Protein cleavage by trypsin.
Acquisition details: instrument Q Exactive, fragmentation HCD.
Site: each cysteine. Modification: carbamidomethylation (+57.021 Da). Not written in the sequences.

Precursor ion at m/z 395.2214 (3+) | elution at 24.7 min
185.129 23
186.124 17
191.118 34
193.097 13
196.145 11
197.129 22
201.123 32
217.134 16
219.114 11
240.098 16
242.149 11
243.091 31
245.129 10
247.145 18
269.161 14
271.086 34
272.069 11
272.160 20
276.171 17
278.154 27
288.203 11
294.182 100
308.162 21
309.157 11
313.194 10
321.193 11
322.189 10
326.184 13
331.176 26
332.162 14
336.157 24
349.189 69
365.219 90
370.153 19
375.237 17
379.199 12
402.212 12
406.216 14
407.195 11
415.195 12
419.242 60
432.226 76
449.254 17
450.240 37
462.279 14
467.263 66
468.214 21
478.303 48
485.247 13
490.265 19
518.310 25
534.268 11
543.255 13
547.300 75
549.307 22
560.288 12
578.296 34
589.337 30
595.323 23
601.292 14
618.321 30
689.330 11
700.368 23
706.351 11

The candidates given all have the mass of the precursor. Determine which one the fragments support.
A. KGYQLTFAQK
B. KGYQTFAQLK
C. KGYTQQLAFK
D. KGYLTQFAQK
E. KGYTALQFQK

Result: C, KGYTQQLAFK.

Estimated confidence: 99%
Ion assignments:
186.124 → b2
276.171 → y2-H2O
294.182 → y2
321.193 → a3
331.176 → b3-H2O
332.162 → b3-NH3
349.189 → b3
365.219 → y3
432.226 → b4-H2O
450.240 → b4
478.303 → y4
560.288 → b5-H2O
578.296 → b5
589.337 → y5-NH3
689.330 → b6-NH3
706.351 → b6